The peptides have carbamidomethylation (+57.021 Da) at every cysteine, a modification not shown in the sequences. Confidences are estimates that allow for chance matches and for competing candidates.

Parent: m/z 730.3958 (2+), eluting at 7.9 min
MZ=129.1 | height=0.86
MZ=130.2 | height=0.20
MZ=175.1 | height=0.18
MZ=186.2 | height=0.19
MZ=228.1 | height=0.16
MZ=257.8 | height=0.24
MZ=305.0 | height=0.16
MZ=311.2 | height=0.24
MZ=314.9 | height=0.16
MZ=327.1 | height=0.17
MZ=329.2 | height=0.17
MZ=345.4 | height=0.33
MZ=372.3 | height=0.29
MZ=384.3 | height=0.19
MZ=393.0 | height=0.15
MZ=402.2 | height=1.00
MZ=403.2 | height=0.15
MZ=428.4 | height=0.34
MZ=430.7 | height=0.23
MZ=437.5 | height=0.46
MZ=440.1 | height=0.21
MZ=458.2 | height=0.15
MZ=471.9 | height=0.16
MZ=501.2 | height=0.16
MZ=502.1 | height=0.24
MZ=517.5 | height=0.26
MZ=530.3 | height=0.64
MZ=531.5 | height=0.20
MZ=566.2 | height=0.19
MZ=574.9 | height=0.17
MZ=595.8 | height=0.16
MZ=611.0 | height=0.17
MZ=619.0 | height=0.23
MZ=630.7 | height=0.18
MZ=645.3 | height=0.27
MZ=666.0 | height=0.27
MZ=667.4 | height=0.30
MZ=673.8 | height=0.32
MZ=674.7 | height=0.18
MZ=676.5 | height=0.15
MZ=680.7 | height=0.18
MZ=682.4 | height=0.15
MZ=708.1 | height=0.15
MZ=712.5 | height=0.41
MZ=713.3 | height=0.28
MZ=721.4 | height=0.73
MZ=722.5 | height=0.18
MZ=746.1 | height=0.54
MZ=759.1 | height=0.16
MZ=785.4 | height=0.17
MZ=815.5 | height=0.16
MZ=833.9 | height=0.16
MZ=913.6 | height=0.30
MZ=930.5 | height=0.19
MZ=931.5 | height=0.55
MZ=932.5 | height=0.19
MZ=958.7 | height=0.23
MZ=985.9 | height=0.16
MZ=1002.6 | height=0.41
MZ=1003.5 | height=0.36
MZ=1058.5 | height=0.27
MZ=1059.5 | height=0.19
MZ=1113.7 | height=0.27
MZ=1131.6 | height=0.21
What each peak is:
  402.2 y4
  530.3 y5 +K
  931.5 y9
  1002.6 y10 +A
  1131.6 y11 +E
  645.3 y13²⁺ +GT
  673.8 y14²⁺ +G
  228.1 b3 +LGG
  329.2 b4 +T
  458.2 b5 +E
  930.5 b10
  1058.5 b11 +K
  129.1 y1-H2O
  384.3 y4-H2O
  311.2 b4-H2O
  501.2 a6
  721.4 prec-H2O²⁺
  403.2 y4+i
  531.5 y5+i
  932.5 y9+i
  1059.5 b11+i
Potential peptides:
- LGGTEAGKSEKPGTK: secure
Modifications: none; Formula: C61H106N18O23; Bond coverage: 8 of 14; Residues whose order the peaks leave open: G7-E10, P12-K15

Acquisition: Derived from Sus scrofa domesticus. enzyme=trypsin. Fragmented using HCD. MS2 resolution: low (0.5 m/z tolerance).